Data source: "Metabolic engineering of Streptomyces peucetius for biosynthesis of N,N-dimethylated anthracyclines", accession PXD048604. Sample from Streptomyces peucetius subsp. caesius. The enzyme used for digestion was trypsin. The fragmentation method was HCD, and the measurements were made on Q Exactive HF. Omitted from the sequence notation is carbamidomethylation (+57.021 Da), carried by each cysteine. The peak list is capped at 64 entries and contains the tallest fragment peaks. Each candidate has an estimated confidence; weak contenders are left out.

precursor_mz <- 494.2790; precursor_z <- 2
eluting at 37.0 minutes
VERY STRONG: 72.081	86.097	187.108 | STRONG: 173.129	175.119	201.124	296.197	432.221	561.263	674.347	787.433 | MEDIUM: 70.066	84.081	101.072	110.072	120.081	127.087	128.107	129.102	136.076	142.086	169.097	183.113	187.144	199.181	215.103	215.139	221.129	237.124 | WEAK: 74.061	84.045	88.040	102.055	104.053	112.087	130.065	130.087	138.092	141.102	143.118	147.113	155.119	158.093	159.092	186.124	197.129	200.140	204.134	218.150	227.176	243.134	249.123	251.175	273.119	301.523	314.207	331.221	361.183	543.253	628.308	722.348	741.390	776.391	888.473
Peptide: VTLLEAADR
Assignment confidence: 99%
Modified residues: none
Chemical formula: C42H74N12O15
Bonds covered: 7 of 8
Observed mass: 986.543 Da
Ion assignments:
y1	175.119
y3	361.183
y4	432.221
y5	561.263
y6	674.347
y7	787.433
y8	888.473
b2	201.124
b3	314.207
y1-NH3	158.093
y2-NH3	273.119
y5-H2O	543.253
b2-H2O	183.113
b3-H2O	296.197
a2	173.129
internal-TL-CO	187.144
internal-TL-H2O	197.129
internal-LL-CO	199.181
internal-TL	215.139
internal-LL	227.176
internal-LE	243.134
immonium V	72.081
immonium T	74.061
immonium E-H2O	84.045
immonium L/I	86.097
immonium D	88.040
immonium E	102.055
immonium R-NH3	112.087